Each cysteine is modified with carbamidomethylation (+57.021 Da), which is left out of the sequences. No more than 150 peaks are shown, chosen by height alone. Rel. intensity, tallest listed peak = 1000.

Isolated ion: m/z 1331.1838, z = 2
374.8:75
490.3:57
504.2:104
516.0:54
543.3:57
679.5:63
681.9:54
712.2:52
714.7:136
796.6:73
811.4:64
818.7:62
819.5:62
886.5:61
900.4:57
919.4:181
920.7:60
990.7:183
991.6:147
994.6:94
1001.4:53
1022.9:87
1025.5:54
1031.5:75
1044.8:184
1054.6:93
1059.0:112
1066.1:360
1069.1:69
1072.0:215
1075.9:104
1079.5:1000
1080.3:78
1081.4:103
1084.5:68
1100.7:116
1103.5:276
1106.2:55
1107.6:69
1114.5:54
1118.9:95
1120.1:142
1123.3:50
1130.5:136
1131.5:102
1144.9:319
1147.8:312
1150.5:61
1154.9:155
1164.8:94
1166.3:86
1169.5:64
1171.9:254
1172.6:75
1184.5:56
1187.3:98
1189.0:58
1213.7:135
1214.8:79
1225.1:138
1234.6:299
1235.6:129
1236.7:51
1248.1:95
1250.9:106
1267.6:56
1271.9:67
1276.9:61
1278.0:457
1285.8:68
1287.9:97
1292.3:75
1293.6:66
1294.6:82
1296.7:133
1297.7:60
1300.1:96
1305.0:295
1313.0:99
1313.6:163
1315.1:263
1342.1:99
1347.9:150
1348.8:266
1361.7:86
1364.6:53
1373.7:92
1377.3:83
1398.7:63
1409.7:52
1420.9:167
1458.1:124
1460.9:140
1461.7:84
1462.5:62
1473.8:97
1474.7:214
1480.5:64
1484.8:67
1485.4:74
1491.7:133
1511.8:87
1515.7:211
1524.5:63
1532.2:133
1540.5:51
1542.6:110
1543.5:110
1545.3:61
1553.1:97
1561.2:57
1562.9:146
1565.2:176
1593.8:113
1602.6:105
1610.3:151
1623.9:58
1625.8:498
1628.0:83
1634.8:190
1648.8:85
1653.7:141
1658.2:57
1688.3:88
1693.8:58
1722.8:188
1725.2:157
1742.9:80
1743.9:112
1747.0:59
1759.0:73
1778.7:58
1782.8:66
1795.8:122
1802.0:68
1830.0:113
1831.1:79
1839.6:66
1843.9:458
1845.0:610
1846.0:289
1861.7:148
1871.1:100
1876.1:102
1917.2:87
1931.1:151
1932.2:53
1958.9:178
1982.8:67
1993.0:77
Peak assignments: 490.3 -> y4+ | 919.4 -> y9+ | 1103.5 -> y11+ | 1234.6 -> y12+ | 1460.9 -> y14+ | 1747.0 -> y17+ | 1843.9 -> y18+ | 1958.9 -> y19+ | 1079.5 -> y21++ | 1144.9 -> y22++ | 1742.9 -> b16+ | 1184.5 -> b11-NH3+ | 1409.7 -> b13-H2O+ | 1653.7 -> b15-H2O+ | 1001.4 -> a9+ | 1235.6 -> y12+ iso1 | 1845.0 -> y18+ iso1
Proposed sequence: EMLMPTDPNATIIMLATGTGIAPFR - high
PTMs: none | Elemental formula: C117H193N29O35S3 | Calculated monoisotopic mass: 2660.3376 Da | Protein: Ferredoxin--NADP reductase, chloroplastic (KP509_32G074200, A0A8T2QW06) | Neutral mass: 2660.353 Da

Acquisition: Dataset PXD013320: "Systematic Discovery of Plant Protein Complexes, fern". Sample species: Ceratopteris richardii. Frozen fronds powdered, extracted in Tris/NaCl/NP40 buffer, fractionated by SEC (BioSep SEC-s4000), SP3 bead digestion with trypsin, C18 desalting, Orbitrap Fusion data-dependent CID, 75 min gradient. Sample conditions: run type: fraction series; material: frond extract; extract: native extract, size exclusion chromatography. The proteins underwent trypsin digestion. The measurements were made on Orbitrap Fusion. Fragment m/z values are accurate only to about 0.5.